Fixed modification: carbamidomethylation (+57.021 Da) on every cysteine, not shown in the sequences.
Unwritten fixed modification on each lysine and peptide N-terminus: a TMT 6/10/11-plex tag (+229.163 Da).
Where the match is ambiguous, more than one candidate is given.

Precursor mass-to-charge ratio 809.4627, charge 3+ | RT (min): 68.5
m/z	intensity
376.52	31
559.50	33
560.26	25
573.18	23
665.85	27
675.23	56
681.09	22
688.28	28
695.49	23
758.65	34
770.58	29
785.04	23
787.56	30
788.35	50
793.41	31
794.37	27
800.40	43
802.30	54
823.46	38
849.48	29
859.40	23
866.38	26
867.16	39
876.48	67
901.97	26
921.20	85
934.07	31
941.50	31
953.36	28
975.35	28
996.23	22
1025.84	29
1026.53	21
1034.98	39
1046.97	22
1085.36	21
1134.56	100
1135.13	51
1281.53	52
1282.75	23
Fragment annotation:
y4	695.49
y5 +Q	823.46
y9	1281.53
y11++ +LK	876.48
y12++ +D	934.07
y14++ +SD	1034.98
b4	675.23
b5 +L	788.35
b6++ +K	573.18
b10++	802.30
b11++ +Q	866.38
b12++ +A	901.97
b13++ +F	975.35
b10-H2O++	793.41
b14++ or y14-H2O++	1025.84
Best match: QSDDLKPVFDQAFTK [very high]
Chemical formula: C102[13C]12H179N22[15N]3O32 | Precursor error: +8.3 ppm | Protein match: Uncharacterized protein YiaF (yiaF, P0ADK2) | Location: 141-155 | Protein's organism: Escherichia coli

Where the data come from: The origin of the sample is Escherichia coli. Conditions of this sample: strain: DH5-alpha; material: cell lysate digest; medium: LB broth. Enzyme used for proteolysis: trypsin. The peptide ions were fragmented by CID; the mass spectrometer was Orbitrap Fusion. Expect fragment mass errors of up to 0.5 m/z.